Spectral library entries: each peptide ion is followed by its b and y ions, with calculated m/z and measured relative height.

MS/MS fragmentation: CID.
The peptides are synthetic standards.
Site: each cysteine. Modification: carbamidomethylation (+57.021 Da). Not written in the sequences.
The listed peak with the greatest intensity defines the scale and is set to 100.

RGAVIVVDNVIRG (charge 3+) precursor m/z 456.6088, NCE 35
512.30/100.00 <b10++>
345.22/64.18 <y3>
348.23/45.25 <b7++>
596.39/43.14 <b6>
497.32/41.03 <b5>
298.70/24.20 <b6++>
568.84/18.95 <b11++>
673.36/18.95 <y6>
386.72/14.74 <y7++>
405.75/14.74 <b8++>
232.14/12.63 <y2>
558.34/11.58 <y5>
436.25/9.47 <y8++>
444.29/9.47 <y4>
772.43/8.42 <y7>
462.77/7.37 <b9++>
695.46/7.37 <b7>
337.19/5.26 <y6++>
384.24/5.26 <b4>
924.53/4.21 <b9>
279.67/3.16 <y5++>
646.89/3.16 <b12++>
285.17/2.11 <b3>
810.48/2.11 <b8>
1023.59/2.11 <b10>
143.09/1.05 <b3++>
249.16/1.05 <b5++>
542.33/1.05 <y10++>

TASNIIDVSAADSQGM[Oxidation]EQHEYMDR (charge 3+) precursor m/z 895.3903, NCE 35
1099.46/100.00 <y19++>
1043.54/48.00 <b11>
935.87/42.99 <y16++>
856.84/16.00 <y14++>
985.40/15.00 <y17++>
1256.54/13.00 <y22++>
814.43/10.00 <b8>
821.32/10.00 <y13++>
1156.00/9.00 <y20++>
763.80/8.00 <y12++>
487.25/7.00 <b5>
986.44/7.00 <b19++>
1213.02/7.00 <y21++>
600.34/4.00 <b6>
715.36/4.00 <b7>
656.26/3.00 <y10++>
972.50/2.00 <b10>
1245.60/2.00 <b13>
374.17/1.00 <b4>
584.25/1.00 <y4>
627.75/1.00 <y9++>
1158.56/1.00 <b12>
1311.51/1.00 <y10>

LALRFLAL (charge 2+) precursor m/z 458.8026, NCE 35
714.47/100.00 <b6>
785.50/89.99 <b7>
393.26/60.99 <b7++>
732.48/50.98 <y6>
203.14/47.00 <y2>
185.13/20.00 <b2>
619.39/10.00 <y5>
132.10/8.00 <y1>
601.38/8.00 <b5>
357.74/7.00 <b6++>
803.51/7.00 <y7>
402.26/6.00 <y7++>
454.31/5.00 <b4>
298.21/4.00 <b3>
316.22/3.00 <y3>
366.74/3.00 <y6++>

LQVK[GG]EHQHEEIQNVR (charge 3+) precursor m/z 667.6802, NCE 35
880.45/100.00 <y13++>
629.37/40.99 <y5>
830.91/37.01 <y12++>
645.32/17.00 <y10++>
758.42/14.00 <y6>
242.15/13.00 <b2>
709.84/13.00 <y11++>
887.46/12.00 <y7>
622.31/11.00 <b9++>
512.76/9.00 <y8++>
557.79/9.00 <b8++>
516.29/8.00 <y4>
686.83/8.00 <b10++>
743.38/6.00 <b11++>
576.79/5.00 <y9++>
849.46/5.00 <b6>
1024.52/5.00 <y8>
913.96/4.00 <b14++>
977.52/4.00 <b7>
341.22/3.00 <b3>
583.36/3.00 <b4>
864.43/3.00 <b13++>
944.47/3.00 <y14++>
388.23/2.00 <y3>
712.40/2.00 <b5>
807.41/2.00 <b12++>
1152.58/1.00 <y9>

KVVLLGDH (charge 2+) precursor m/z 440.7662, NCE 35
653.36/100.00 <y6>
752.43/74.02 <y7>
554.29/43.99 <y5>
328.13/27.00 <y3>
725.46/21.00 <b7>
156.08/18.99 <y1>
553.41/18.01 <b5>
327.24/11.00 <b3>
228.17/9.00 <b2>
271.10/5.00 <y2>
610.43/2.00 <b6>

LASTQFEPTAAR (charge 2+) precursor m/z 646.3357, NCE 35
515.29/100.00 <y5>
791.40/93.02 <y7>
919.46/27.00 <y8>
554.28/22.00 <y10++>
777.38/18.01 <b7>
501.27/17.00 <b5>
460.24/10.00 <y8++>
1020.51/10.00 <y9>
1107.54/10.00 <y10>
510.76/9.00 <y9++>
272.16/4.00 <b3>
317.19/4.00 <y3>
589.79/4.00 <y11++>
1117.55/4.00 <b11>
246.16/3.00 <y2>
373.21/3.00 <b4>
418.24/3.00 <y4>
1046.52/3.00 <b10>
874.43/2.00 <b8>
975.48/1.00 <b9>

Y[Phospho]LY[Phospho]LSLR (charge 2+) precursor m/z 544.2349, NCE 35
731.35/100.00 <y5>
488.32/74.02 <y4>
600.15/47.00 <b3>
375.24/33.01 <y3>
357.12/18.99 <b2>
422.72/16.00 <y6++>
713.23/14.00 <b4>
844.43/13.00 <y6>
175.12/12.00 <y1>
288.20/11.00 <y2>
244.66/7.00 <y4++>
913.35/7.00 <b6>
800.27/6.00 <b5>

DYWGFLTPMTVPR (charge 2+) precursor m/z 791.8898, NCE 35
782.35/100.00 <b6>
700.38/64.01 <y6>
801.43/50.98 <y7>
883.40/41.99 <b7>
914.51/31.01 <y8>
669.27/22.00 <b5>
1311.61/21.00 <b11>
652.84/20.00 <y11++>
1118.60/12.00 <y10>
272.17/11.00 <y2>
522.20/6.00 <b4>
1061.58/6.00 <y9>
1212.54/5.00 <b10>
531.29/4.00 <y9++>
371.24/3.00 <y3>
603.33/3.00 <y5>
734.38/3.00 <y12++>
465.18/2.00 <b3>
472.29/2.00 <y4>
1111.49/2.00 <b9>

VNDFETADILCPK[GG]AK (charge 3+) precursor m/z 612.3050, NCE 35
811.40/100.00 <y13++>
557.34/97.02 <y4>
717.37/79.00 <y5>
680.35/56.98 <y11++>
868.42/47.00 <y14++>
753.88/37.01 <y12++>
830.46/34.01 <y6>
1005.45/28.00 <b9>
892.37/24.00 <b8>
359.19/17.00 <y5++>
329.15/13.00 <b3>
472.27/12.00 <y7++>
214.12/11.00 <b2>
415.73/11.00 <y6++>
565.31/10.00 <y9++>
529.79/8.00 <y8++>
1118.54/8.00 <b10>
809.38/7.00 <b13++>
279.17/6.00 <y4++>
460.29/5.00 <y3>
476.21/5.00 <b4>
943.54/5.00 <y7>
1058.57/5.00 <y8>
605.26/4.00 <b5>
844.90/4.00 <b14++>
706.30/3.00 <b6>
777.34/3.00 <b7>
615.83/2.00 <y10++>
218.15/1.00 <y2>
1129.60/1.00 <y9>
1278.57/1.00 <b11>

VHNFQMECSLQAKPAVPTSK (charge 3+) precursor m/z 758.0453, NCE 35
1018.50/100.00 <y18++>
1020.00/30.00 <b18++>
699.40/29.00 <y7>
961.48/27.00 <y17++>
432.25/12.00 <y4>
823.92/11.00 <y15++>
237.13/8.00 <b2>
920.95/8.00 <b16++>
693.87/7.00 <y13++>
887.94/7.00 <y16++>
898.54/7.00 <y9>
626.30/6.00 <b5>
723.32/5.00 <b12++>
351.18/4.00 <b3>
414.25/4.00 <y8++>
827.50/4.00 <y8>
886.39/4.00 <b7>
498.25/3.00 <b4>
1026.59/3.00 <y10>
1063.51/3.00 <b19++>
1246.53/3.00 <b10>
1374.59/3.00 <b11>
1445.63/3.00 <b12>
687.80/2.00 <b11++>
787.37/2.00 <b13++>
871.41/2.00 <b15++>
1046.42/2.00 <b8>
1133.45/2.00 <b9>
443.70/1.00 <b7++>
513.80/1.00 <y10++>
570.34/1.00 <y11++>
602.35/1.00 <y6>
613.86/1.00 <y12++>
1087.03/1.00 <y19++>
1139.68/1.00 <y11>